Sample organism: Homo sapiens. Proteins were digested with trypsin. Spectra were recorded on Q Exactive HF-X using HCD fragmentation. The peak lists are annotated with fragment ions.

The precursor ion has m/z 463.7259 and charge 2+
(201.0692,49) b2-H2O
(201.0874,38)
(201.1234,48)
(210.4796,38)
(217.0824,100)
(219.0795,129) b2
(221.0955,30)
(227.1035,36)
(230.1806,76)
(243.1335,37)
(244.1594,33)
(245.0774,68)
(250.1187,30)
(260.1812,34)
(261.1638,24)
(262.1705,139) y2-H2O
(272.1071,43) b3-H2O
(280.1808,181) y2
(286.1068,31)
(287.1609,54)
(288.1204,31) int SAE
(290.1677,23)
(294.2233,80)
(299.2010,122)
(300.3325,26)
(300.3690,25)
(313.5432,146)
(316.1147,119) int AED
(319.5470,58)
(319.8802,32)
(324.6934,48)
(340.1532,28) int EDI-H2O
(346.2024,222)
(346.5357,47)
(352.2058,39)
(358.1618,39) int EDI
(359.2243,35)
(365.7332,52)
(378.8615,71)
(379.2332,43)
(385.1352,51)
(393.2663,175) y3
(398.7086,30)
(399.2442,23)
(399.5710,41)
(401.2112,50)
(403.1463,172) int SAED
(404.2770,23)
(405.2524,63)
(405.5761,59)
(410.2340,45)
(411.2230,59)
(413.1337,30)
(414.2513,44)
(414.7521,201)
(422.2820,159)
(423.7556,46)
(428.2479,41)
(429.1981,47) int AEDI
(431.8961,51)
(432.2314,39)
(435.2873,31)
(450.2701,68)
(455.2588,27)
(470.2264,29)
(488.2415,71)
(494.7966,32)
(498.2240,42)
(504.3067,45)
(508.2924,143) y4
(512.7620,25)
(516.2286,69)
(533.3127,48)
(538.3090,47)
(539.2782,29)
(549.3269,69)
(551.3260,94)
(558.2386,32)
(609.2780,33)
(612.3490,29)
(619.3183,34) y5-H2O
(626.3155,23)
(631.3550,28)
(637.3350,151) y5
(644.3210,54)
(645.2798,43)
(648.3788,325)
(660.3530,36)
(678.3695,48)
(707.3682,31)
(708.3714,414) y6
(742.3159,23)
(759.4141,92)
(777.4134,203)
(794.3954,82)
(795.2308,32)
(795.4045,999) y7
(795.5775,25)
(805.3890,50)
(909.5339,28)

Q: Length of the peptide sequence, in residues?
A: It contains 8 residues.

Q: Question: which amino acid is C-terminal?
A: K = lysine.

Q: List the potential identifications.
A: MSAEDIEK[+4.0251] (0.99)

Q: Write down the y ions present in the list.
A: y2, y3, y4, y5, y6 and y7.

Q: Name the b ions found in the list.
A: b2.

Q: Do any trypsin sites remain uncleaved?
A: It has none.